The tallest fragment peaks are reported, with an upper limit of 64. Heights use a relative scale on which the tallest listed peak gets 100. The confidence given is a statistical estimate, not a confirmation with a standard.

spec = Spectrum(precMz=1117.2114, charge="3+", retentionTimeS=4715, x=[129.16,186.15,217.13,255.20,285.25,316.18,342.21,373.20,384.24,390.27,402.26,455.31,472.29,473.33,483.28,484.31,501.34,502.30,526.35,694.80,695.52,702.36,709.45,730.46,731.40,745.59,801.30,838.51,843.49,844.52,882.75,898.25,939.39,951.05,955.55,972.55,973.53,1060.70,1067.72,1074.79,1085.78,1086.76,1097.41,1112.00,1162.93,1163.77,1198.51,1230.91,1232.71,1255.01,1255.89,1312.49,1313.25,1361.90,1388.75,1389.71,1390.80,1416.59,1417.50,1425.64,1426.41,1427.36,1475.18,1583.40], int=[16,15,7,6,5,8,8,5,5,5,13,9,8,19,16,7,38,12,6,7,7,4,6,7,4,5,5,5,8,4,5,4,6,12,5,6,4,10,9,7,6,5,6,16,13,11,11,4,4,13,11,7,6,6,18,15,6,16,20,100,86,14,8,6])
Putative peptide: GKSEVPEDLAGFIELFQTPSHTKESMTNEK 99%
PTMs: none | Calculated monoisotopic mass: 3348.6184 Da | Share of listed intensity explained: 52% | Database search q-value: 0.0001 | Species: Homo sapiens
Fragment matches: 1425.64 -> y25^2, 501.34 -> b5, 473.33 -> y4-18 or a5, 1388.75 -> y12, 129.16 -> y1-18, 483.28 -> b5-18, 1416.59 -> y25-18^2 or y25-17^2, 1389.71 -> y12 13C, 186.15 -> b2, 402.26 -> b4, 1162.93 -> y20^2, 1255.01 -> y22^2, 502.30 -> b5 13C, 1198.51 -> y21^2, 1060.70 -> y18^2, 1067.72 -> y9, 694.80 -> y12^2, 972.55 -> b18-18^2, 939.39 -> y16^2, 255.20 -> b3-18, 384.24 -> b4-18, 390.27 -> y3, 745.59 -> y13^2, 373.20 -> y3-17, 838.51 -> y7, 955.55 -> b9

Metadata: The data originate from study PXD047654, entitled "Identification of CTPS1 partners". The sample comes from Homo sapiens. Sample conditions: strain: HEK293T; material: cells; extract: GFP-Trap immunoprecipitate, on-bead tryptic digest. The protease used was trypsin. Acquisition: HCD on Orbitrap Fusion. Expect fragment mass errors of up to 0.5 m/z.